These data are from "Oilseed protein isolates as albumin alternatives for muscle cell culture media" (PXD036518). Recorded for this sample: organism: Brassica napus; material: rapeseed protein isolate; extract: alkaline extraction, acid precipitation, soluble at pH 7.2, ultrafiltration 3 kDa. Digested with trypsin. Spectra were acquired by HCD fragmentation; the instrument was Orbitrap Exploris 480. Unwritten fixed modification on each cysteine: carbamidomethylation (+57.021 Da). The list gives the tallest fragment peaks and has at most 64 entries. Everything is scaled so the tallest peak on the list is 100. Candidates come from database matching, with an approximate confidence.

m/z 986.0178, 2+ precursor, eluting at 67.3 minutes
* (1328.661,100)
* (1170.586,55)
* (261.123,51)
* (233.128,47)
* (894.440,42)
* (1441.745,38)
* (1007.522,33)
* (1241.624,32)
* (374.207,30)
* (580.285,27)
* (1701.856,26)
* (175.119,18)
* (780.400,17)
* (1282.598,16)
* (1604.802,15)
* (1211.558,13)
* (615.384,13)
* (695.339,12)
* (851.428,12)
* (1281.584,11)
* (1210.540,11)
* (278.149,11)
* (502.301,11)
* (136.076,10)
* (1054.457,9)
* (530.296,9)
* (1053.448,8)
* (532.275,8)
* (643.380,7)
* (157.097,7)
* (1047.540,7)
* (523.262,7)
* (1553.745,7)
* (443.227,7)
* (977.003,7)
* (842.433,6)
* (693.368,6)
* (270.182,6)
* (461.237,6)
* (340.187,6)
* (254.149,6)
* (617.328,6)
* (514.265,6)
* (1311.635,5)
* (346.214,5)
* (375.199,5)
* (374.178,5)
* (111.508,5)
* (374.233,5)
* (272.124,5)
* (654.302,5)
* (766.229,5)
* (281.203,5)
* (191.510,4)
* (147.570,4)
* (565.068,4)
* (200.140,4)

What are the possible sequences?
VGLPYLSAYLNSLGSNFR [high]

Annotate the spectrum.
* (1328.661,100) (y12)
* (1170.586,55) (y10)
* (261.123,51) (internal-PY)
* (233.128,47) (internal-PY-CO)
* (894.440,42) (y8)
* (1441.745,38) (y13)
* (1007.522,33) (y9)
* (1241.624,32) (y11)
* (374.207,30) (internal-LPY)
* (580.285,27) (y5)
* (1701.856,26) (y15)
* (175.119,18) (y1)
* (780.400,17) (y7)
* (1282.598,16) (?)
* (1604.802,15) (y14)
* (1211.558,13) (?)
* (615.384,13) (a6)
* (695.339,12) (internal-PYLSAY)
* (851.428,12) (y15 2+)
* (1281.584,11) (?)
* (1210.540,11) (?)
* (278.149,11) (?)
* (502.301,11) (a5)
* (136.076,10) (Y immonium)
* (1054.457,9) (?)
* (530.296,9) (b5)
* (1053.448,8) (?)
* (532.275,8) (internal-PYLSA)
* (643.380,7) (b6)
* (157.097,7) (b2)
* (1047.540,7) (?)
* (523.262,7) (y4)
* (1553.745,7) (?)
* (443.227,7) (?)
* (977.003,7) (parent-H2O 2+)
* (842.433,6) (y15-H2O 2+)
* (693.368,6) (y6)
* (270.182,6) (b3)
* (461.237,6) (internal-PYLS)
* (340.187,6) (?)
* (254.149,6) (?)
* (617.328,6) (?)
* (514.265,6) (?)
* (1311.635,5) (y12-NH3)
* (346.214,5) (?)
* (375.199,5) (?)
* (374.178,5) (?)
* (111.508,5) (?)
* (374.233,5) (?)
* (272.124,5) (?)
* (654.302,5) (?)
* (766.229,5) (?)
* (281.203,5) (?)
* (191.510,4) (?)
* (147.570,4) (?)
* (565.068,4) (?)
* (200.140,4) (?)

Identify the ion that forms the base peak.
For m/z 1328.661, the assignment is y12: the last 12 residues (SAYLNSLGSNFR), charge 1+.